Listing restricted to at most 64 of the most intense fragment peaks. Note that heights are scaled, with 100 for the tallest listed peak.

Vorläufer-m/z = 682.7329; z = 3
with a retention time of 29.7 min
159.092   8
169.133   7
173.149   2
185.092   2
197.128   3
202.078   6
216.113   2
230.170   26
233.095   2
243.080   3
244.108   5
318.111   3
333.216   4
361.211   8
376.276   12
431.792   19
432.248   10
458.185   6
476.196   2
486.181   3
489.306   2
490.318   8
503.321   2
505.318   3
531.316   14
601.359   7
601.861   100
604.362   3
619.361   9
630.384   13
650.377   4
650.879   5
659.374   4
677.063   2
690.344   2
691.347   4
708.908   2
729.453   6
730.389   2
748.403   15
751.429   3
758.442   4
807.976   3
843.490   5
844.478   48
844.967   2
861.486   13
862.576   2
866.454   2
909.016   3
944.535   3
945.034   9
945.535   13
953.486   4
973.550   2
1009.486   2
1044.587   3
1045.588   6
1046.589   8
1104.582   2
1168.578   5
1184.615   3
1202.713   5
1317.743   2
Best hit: [TMT6plex]-MAVVVDPQDK[TMT6plex]EK[TMT6plex]
P(correct): 99%
Theoretical neutral mass: 2045.1799 Da; Share of listed intensity explained: 61%; Cleavages seen: 10 of 11; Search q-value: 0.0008; Source protein: Phosphoribosylformylglycinamidine synthase (EU348_03130, A0A411DIW3); Residues: 543-554; Observed mass: 2045.177 Da; Stretches of unproven order: P7-Q8
Labelled peaks:
159.092   8 none
169.133   7 none
173.149   2 none
185.092   2 none
197.128   3 none
202.078   6 none
216.113   2 none
230.170   26 cleaved tag
233.095   2 none
243.080   3 none
244.108   5 none
318.111   3 none
333.216   4 a(1)
361.211   8 b(1)
376.276   12 y(1)
431.792   19 y(3)++
432.248   10 b(2)
458.185   6 none
476.196   2 none
486.181   3 none
489.306   2 y(4)++
490.318   8 none
503.321   2 a(3)
505.318   3 y(2)
531.316   14 b(3)
601.359   7 none
601.861   100 y(6)++
604.362   3 none
619.361   9 none
630.384   13 b(4)
650.377   4 none
650.879   5 none
659.374   4 y(7)++
677.063   2 prec-NH3+++
690.344   2 none
691.347   4 none
708.908   2 y(8)++
729.453   6 b(5)
730.389   2 internal QDK[TMT6plex]E
748.403   15 none
751.429   3 none
758.442   4 y(9)++
807.976   3 y(10)++
843.490   5 y(11)++
844.478   48 b(6)
844.967   2 none
861.486   13 none
862.576   2 y(3)
866.454   2 none
909.016   3 none
944.535   3 none
945.034   9 none
945.535   13 none
953.486   4 none
973.550   2 none
1009.486   2 none
1044.587   3 none
1045.588   6 none
1046.589   8 none
1104.582   2 none
1168.578   5 none
1184.615   3 b(9)
1202.713   5 y(6)
1317.743   2 y(7)

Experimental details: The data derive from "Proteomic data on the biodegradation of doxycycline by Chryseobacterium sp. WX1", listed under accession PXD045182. This sample is of Chryseobacterium sp. P567 origin. The sample: strain: WX1; material: cells; time: 24 h; medium: doxycycline degradation medium. Digestion of the proteins employed trypsin. Acquisition details: instrument Orbitrap Exploris 480, fragmentation HCD.